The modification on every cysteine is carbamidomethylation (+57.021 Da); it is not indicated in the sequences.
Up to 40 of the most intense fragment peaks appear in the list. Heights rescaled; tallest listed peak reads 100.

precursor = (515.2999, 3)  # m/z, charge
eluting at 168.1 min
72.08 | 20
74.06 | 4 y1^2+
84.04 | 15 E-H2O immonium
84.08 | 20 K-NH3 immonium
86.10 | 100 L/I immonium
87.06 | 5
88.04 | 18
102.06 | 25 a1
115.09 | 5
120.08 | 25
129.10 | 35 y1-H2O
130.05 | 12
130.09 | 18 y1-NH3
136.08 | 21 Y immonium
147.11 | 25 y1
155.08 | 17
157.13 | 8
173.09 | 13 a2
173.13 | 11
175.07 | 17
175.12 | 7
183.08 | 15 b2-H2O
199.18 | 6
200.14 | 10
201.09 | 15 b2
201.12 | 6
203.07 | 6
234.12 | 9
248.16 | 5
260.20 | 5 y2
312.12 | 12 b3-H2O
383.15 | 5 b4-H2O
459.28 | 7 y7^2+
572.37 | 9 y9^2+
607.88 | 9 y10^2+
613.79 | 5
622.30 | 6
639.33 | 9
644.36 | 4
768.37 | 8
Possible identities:
1. EAEAIILRPQYIK: 0.99
Mods: none | Elemental formula: C71H118N18O20 | Calculated monoisotopic mass: 1542.8770 Da | Precursor error: +0.6 ppm | Matched intensity: 62% | Cleavages seen: 6 of 12 | Source protein: RecF/RecN/SMC N-terminal domain-containing protein (TRIADDRAFT_25837, B3RXV6) | Measured neutral mass: 1542.878 Da | Order taken from the database: E1-A2, L7-Y11

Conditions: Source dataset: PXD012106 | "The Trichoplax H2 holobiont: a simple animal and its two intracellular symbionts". The specimen is from Trichoplax sp. H2. Sample details: material: whole animals. The peptides come from proteins digested with trypsin. Spectra were recorded on Q Exactive using HCD fragmentation.